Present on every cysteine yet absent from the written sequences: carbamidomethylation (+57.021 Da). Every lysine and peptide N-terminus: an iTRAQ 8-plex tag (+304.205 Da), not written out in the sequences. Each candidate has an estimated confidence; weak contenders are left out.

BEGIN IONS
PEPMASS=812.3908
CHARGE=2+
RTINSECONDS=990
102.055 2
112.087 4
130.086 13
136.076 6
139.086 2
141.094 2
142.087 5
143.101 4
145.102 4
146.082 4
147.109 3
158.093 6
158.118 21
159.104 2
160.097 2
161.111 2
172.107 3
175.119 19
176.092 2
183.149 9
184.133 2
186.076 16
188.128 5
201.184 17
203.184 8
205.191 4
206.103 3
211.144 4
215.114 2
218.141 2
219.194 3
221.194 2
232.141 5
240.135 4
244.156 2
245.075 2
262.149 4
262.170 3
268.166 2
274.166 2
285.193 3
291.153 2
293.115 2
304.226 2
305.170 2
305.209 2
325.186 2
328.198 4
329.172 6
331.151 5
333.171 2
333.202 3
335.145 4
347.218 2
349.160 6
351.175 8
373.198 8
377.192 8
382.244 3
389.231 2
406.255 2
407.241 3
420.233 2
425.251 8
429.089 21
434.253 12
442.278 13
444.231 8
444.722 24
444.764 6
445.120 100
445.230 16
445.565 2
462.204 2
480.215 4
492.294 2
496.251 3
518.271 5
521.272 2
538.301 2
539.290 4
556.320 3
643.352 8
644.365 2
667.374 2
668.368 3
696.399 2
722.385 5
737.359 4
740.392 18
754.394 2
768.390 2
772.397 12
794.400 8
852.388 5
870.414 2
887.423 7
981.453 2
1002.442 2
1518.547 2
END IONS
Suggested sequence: ESTDDESNPLGR (99%)
Modified residues: only the fixed ones; Monoisotopic mass: 1622.7691 Da; Mass error: -1.2 ppm; Cleavages seen: 9 of 11; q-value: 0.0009; Protein: E3 ubiquitin-protein ligase TRIP12 (Trip12, F1LP64); Neutral mass: 1622.767 Da; Order not shown by the fragments: S2-T3, P9-L10
Assignments:
immonium E: 102.055
immonium R-NH3: 112.087
y1-NH3: 158.093
y1: 175.119
y2-NH3: 215.114
y2: 232.141
internal PLG: 268.166
intact tag: 305.209
internal NPL: 325.186
y3-NH3: 328.198
a1: 406.255
y4-NH3: 425.251
b1: 434.253
y4: 442.278
y5-NH3: 539.290
y5: 556.320
y6: 643.352
y6 13C: 644.365
b4: 737.359
y7-H2O: 754.394
y7: 772.397
b5: 852.388
y8: 887.423
y9: 1002.442

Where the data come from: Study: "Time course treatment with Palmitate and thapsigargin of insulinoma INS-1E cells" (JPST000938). The biological source of the sample is Rattus rattus. Conditions of this sample: material: INS-1E insulinoma cells; strain: INS-1E. enzyme=trypsin. Spectra were recorded on LTQ Orbitrap Velos using HCD fragmentation.